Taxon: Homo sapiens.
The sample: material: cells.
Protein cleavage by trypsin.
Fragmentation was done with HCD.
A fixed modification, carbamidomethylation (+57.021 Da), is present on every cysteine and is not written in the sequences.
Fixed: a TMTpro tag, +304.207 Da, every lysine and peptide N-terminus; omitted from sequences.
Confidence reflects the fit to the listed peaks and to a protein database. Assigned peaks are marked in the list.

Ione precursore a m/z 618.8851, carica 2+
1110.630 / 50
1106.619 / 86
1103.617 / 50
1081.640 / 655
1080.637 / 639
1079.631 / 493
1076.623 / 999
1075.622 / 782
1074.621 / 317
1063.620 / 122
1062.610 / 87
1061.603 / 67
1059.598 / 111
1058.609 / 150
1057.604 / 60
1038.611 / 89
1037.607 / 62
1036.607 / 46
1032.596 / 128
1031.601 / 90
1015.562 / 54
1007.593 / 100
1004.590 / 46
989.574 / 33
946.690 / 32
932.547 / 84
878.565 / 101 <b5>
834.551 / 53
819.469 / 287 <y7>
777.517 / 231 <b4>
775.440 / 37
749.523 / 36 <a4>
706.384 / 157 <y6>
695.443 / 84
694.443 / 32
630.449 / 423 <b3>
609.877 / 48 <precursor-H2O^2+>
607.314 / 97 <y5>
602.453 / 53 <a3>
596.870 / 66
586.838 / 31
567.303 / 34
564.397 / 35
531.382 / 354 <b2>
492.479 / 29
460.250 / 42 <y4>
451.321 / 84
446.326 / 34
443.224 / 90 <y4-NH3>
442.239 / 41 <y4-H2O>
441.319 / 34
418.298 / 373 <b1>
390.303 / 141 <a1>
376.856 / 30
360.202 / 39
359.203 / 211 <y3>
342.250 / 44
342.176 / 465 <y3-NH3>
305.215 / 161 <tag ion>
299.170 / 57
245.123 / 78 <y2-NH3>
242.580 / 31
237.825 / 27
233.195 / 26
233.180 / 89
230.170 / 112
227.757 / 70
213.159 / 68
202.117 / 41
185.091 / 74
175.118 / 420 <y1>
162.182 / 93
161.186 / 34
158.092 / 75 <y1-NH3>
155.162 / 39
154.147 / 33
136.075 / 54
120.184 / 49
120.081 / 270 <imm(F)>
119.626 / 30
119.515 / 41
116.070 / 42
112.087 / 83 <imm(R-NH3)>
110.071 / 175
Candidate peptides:
- ILVFTPSR [near certain]
Modified residues: only the fixed ones | Calculated monoisotopic mass: 1235.7562 Da | Share of listed intensity explained: 37% | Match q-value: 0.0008 | Residues the ladder does not order: P6-S7